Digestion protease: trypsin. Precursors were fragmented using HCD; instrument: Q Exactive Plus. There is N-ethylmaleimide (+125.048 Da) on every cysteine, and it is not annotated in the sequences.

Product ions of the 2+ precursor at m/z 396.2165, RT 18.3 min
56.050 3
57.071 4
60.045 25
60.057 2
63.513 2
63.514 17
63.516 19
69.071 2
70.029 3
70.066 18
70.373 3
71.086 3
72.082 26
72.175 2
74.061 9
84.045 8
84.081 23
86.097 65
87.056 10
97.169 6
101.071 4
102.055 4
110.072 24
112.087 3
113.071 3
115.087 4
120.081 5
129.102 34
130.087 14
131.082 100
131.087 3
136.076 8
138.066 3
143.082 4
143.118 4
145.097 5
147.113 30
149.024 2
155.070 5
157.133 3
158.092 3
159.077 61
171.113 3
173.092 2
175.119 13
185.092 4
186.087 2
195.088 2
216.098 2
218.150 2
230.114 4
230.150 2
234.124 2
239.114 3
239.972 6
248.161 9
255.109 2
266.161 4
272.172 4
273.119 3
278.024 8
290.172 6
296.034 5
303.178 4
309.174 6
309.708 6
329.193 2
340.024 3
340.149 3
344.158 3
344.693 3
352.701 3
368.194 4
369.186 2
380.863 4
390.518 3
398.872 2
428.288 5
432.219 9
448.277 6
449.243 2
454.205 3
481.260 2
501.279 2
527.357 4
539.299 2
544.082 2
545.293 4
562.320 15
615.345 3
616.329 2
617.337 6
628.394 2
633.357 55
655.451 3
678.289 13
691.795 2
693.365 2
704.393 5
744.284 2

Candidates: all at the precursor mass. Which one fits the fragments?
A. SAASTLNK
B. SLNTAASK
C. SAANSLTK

C, namely SAANSLTK. Matches (b and y ions) = 7 for A, 3 for B and 10 for C.

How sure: 0.99
Peak labels: 60.045 is a1 | 74.061 is immonium T | 84.081 is immonium K-NH3 | 86.097 is immonium L/I | 87.056 is immonium N | 115.087 is int(AA-CO) | 129.102 is y1-H2O | 130.087 is y1-NH3 | 131.082 is a2 | 143.082 is int(AA) | 147.113 is y1 | 158.092 is int(AN-CO) | 159.077 is b2 | 186.087 is int(AN) | 230.114 is b3 | 230.150 is y2-H2O | 248.161 is y2 | 255.109 is int(ANS-H2O) | 273.119 is int(ANS) | 344.158 is b4 | 352.701 is y7++ | 448.277 is y4 | 545.293 is y5-NH3 | 562.320 is y5 | 615.345 is y6-H2O | 616.329 is y6-NH3 | 633.357 is y6 | 704.393 is y7